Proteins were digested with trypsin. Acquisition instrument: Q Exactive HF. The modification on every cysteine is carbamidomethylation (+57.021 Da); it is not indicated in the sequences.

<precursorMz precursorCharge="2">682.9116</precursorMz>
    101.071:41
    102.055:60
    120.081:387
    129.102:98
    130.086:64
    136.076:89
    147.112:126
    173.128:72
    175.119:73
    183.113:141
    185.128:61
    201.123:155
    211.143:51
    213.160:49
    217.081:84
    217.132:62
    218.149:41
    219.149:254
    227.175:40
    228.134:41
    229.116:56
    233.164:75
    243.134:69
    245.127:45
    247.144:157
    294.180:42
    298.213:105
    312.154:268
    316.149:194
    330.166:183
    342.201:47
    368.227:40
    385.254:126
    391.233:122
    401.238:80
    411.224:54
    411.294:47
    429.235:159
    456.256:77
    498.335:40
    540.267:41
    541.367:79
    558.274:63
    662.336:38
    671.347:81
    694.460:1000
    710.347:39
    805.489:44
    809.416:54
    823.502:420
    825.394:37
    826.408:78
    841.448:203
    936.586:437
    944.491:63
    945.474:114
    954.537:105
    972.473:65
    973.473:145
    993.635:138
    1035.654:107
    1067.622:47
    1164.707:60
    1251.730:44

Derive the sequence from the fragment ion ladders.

Precursor neutral mass is 1363.809 Da (m/z 682.9116, charge state 2+).

y ladder as read from the C-terminus, with water plus a proton (19.018) as the base:
y1 175.119: +156.101 = R
y3 385.254: +210.135 = a mass that would fit L/I + P
y4 498.335: +113.081 = L/I
y6 694.460: +196.125 = a mass that would fit P + V
y7 823.502: +129.042 = E
y8 936.586: +113.084 = L/I
y9 1035.654: +99.068 = V
y10 1164.707: +129.053 = E
y11 1251.730: +87.023 = S
Step from the final y ion to the whole peptide (MH+): 113.09 = L/I

With a proton (1.007) as the starting point, the b ladder from the N-terminus reads:
b2 201.123: +200.116 = a mass that would fit L/I + S, or T + V
b3 330.166: +129.043 = E
b4 429.235: +99.069 = V

Sequence with mass gaps: LSEVLE{196.125}L{210.135}R. L stands for leucine or isoleucine, which have the same mass.

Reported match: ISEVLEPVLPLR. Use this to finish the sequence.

PV weighs 196.121, for the gap of 196.125.
PL weighs 210.137, for the gap of 210.135.
Its calculated mass is 1363.808 Da, and the precursor gives 1363.809.

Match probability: 0.99
Assigned peaks: 102.055 Imm-E; 173.128 a2; 175.119 y1; 183.113 b2-18; 201.123 b2; 211.143 internal LP; 213.160 internal VL; 217.081 internal SE; 229.116 internal EV; 243.134 internal LE; 312.154 b3-18; 316.149 internal SEV; 330.166 b3; 342.201 internal EVL; 368.227 y3-17; 385.254 y3; 401.238 a4; 411.224 b4-18; 429.235 b4; 498.335 y4; 694.460 y6; 805.489 y7-18; 823.502 y7; 936.586 y8; 1035.654 y9; 1164.707 y10; 1251.730 y11
Likely also present: LAILLGLSQPPSR (2+, m/z 682.92): 185.128 b2; 298.213 b3; 411.294 b4; 456.256 y4; 671.347 y6; 841.448 y8; 954.537 y9; 1067.622 y10